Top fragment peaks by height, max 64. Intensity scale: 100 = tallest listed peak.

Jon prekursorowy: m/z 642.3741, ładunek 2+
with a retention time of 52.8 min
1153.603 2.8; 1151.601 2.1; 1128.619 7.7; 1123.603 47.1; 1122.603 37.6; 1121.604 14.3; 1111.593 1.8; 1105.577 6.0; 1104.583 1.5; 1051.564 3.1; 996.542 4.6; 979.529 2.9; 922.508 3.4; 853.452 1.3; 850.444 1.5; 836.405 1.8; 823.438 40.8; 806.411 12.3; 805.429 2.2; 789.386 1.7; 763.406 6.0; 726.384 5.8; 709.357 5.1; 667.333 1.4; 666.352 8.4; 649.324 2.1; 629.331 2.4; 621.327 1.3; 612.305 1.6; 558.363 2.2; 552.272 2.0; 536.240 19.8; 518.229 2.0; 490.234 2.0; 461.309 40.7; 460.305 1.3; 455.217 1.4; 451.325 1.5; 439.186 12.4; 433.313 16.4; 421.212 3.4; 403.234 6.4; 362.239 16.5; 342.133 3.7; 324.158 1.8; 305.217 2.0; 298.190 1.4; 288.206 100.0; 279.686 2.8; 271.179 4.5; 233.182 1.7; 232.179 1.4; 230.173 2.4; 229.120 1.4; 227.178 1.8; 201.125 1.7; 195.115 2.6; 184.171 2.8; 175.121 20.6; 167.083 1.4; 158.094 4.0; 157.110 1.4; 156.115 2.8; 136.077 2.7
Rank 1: (+304.21)-GVPPPEDLR
Conf.: 0.99
Molecular formula: C51[13C]7H95N13[15N]2O17 | Calculated monoisotopic mass: 1282.7206 Da | Explained intensity: 66% | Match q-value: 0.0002
Peak annotations:
1153.603 2.8 <unassigned>; 1151.601 2.1 <unassigned>; 1128.619 7.7 <unassigned>; 1123.603 47.1 <unassigned>; 1122.603 37.6 <unassigned>; 1121.604 14.3 <unassigned>; 1111.593 1.8 <unassigned>; 1105.577 6.0 <unassigned>; 1104.583 1.5 <unassigned>; 1051.564 3.1 <unassigned>; 996.542 4.6 <b7>; 979.529 2.9 <unassigned>; 922.508 3.4 <y8>; 853.452 1.3 <unassigned>; 850.444 1.5 <unassigned>; 836.405 1.8 <unassigned>; 823.438 40.8 <y7>; 806.411 12.3 <y7-17>; 805.429 2.2 <y7-18>; 789.386 1.7 <unassigned>; 763.406 6.0 <unassigned>; 726.384 5.8 <y6>; 709.357 5.1 <y6-17>; 667.333 1.4 <unassigned>; 666.352 8.4 <unassigned>; 649.324 2.1 <internal PPPEDL>; 629.331 2.4 <y5>; 621.327 1.3 <unassigned>; 612.305 1.6 <y5-17>; 558.363 2.2 <b3>; 552.272 2.0 <internal PPEDL>; 536.240 19.8 <internal PPPED>; 518.229 2.0 <unassigned>; 490.234 2.0 <unassigned>; 461.309 40.7 <b2>; 460.305 1.3 <unassigned>; 455.217 1.4 <internal PEDL>; 451.325 1.5 <unassigned>; 439.186 12.4 <internal PPED>; 433.313 16.4 <a2>; 421.212 3.4 <internal PPPE>; 403.234 6.4 <y3>; 362.239 16.5 <b1>; 342.133 3.7 <internal PED>; 324.158 1.8 <internal PPE>; 305.217 2.0 <whole tag>; 298.190 1.4 <unassigned>; 288.206 100.0 <y2>; 279.686 2.8 <unassigned>; 271.179 4.5 <y2-17>; 233.182 1.7 <unassigned>; 232.179 1.4 <unassigned>; 230.173 2.4 <unassigned>; 229.120 1.4 <internal DL>; 227.178 1.8 <unassigned>; 201.125 1.7 <internal DL-28>; 195.115 2.6 <internal PP>; 184.171 2.8 <unassigned>; 175.121 20.6 <y1>; 167.083 1.4 <unassigned>; 158.094 4.0 <y1-17>; 157.110 1.4 <y1-18>; 156.115 2.8 <unassigned>; 136.077 2.7 <unassigned>

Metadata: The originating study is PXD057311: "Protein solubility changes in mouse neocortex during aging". organism=Mus musculus. Neocortex tissue fractions run on short gels, in-gel trypsin digestion, TMT 18-plex labelling, pooling, basic pH reverse phase fractionation, nano C18 LC-MS/MS (90 min gradient) in data-dependent HCD mode on an Orbitrap. The proteins had been digested by trypsin. Spectra were recorded on Orbitrap Exploris 480 using HCD fragmentation.